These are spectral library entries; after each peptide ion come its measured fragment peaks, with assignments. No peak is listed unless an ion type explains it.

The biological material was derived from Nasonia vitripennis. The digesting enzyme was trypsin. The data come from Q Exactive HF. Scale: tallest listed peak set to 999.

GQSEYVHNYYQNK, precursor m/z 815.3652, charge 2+
(129.102, 999) y1-H2O; (130.087, 96) y1-NH3; (136.076, 107) imm Y; (147.113, 123) y1; (169.060, 140) b2-NH3; (186.087, 404) b2;
(217.081, 68) internal SE; (255.110, 68) b3-H2O; (261.154, 429) y2; (380.147, 111) internal SEY; (384.150, 105) b4-H2O; (415.172, 74) internal HNY;
(552.274, 121) y4; (715.340, 97) y5; (801.353, 85) b7; (806.856, 73) precursor-NH3^2+; (829.382, 270) y6; (949.412, 75) y7-NH3;
(966.438, 524) y7; (1065.513, 237) y8; (1078.456, 101) b9; (1241.520, 111) b10; (1444.632, 230) y11
Confidence: almost certain, 99%